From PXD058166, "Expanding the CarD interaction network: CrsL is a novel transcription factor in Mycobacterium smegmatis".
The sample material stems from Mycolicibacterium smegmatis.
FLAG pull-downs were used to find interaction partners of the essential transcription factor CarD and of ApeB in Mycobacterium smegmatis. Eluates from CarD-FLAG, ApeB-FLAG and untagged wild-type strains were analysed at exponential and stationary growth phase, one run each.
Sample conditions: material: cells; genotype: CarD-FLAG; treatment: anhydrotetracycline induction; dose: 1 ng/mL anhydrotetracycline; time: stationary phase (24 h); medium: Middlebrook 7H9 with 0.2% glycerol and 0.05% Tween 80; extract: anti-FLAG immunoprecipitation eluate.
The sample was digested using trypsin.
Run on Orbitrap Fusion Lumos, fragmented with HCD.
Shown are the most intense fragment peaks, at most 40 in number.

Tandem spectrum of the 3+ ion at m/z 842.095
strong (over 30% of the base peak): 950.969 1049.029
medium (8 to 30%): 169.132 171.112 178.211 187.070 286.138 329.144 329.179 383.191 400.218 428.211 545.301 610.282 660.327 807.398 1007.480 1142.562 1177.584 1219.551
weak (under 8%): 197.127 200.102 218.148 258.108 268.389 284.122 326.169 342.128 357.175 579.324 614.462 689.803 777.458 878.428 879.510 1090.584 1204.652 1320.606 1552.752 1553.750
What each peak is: 218.148 y2 +AK, 545.301 y5 +QAQ, 660.327 y6 +D, 807.398 y7 +F, 878.428 y8 +A, 1007.480 y9 +E, 1219.551 y11 +PD, 610.282 y11²⁺, 1320.606 y12 +T, 950.969 y17²⁺, 1049.029 y19²⁺ +PV, 1177.584 y22²⁺ +AGE, 171.112 b2 +VA, 428.211 b5 +AGE, 1204.652 b12, 329.179 y3-NH3, 400.218 y4-NH3, 169.132 int(PV-CO), 187.070 int(GE), 197.127 int(PV), 200.102 int(QA), 258.108 int(AGE), 284.122 int(GEP), 326.169 int(EPV), 329.144 int(AAGE), 342.128 int(PDE), 383.191 int(GEPV), 579.324 int(PVPER)
Call: VAAGEPVPERVVTPDEAFDQAQAK - fairly high, 90%
PTMs: none | Share of listed intensity explained: 82% | Neutral mass: 2523.263 Da